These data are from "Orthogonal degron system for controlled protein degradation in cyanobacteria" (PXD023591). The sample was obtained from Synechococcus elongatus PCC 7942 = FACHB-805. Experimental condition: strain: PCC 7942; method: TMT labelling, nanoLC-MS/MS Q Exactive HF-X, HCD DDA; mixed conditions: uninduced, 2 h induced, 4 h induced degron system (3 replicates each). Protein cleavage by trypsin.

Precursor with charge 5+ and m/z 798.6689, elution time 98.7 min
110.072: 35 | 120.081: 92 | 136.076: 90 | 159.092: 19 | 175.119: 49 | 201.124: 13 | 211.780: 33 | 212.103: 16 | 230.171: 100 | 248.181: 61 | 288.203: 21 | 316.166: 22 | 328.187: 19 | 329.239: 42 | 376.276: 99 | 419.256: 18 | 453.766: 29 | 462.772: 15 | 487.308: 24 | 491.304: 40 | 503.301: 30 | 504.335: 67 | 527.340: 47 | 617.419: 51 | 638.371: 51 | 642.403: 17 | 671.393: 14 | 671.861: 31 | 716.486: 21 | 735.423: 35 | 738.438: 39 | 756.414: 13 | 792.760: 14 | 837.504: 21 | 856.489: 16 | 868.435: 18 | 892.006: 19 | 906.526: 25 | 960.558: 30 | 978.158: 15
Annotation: intact tag at 230.171, int VDL at 328.187, b1 at 329.239, y1 at 376.276, y2-NH3 at 487.308, y2 at 504.335, b3 at 527.340, y3 at 617.419, y4 at 716.486, b5 at 738.438, b6 at 837.504, b7-H2O at 906.526
Proposed peptides: {"(+229.16)-VPTPNVSVVDLVVQVEK(+229.16)PTITEQVNEVLQK(+229.16)": 0.90}
Chemical formula: C171[13C]12H309N40[15N]3O54
Theoretical neutral mass: 3988.3069 Da
Error: +0.3 ppm
Share of listed intensity explained: 39%
Backbone bonds with an ion: 8 of 29
Observed mass: 3988.308 Da
Residues whose order the peaks leave open: P2-T3, P4-N5, S7-E26